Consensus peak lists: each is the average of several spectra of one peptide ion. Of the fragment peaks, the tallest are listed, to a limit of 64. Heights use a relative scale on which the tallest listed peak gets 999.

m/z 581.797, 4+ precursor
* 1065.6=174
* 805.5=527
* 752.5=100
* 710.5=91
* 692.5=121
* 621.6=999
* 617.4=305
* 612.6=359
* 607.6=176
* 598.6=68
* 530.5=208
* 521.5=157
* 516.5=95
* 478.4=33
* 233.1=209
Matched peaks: 617.4 y4, 805.5 y6, 1065.6 y8, 710.5 b7, 530.5 b10^2, 692.5 b7-H2O, 521.5 b10-H2O^2, 621.6 b12-H2O^2
Ranking:
1. ELAHAMGLHVTVPYSTWFHK	probable, 90%
Mods: none; Formula: C109H158N28O27S; Intensity explained: 71%; Stretches of unproven order: E1-G7, L8-V10, T11-V12, P13-Y14, S15-T16, W17-K20

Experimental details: The sample was taken from Zea mays. Fragmentation mode: HCD. Fragment masses are of low resolution, good to about 0.5 m/z.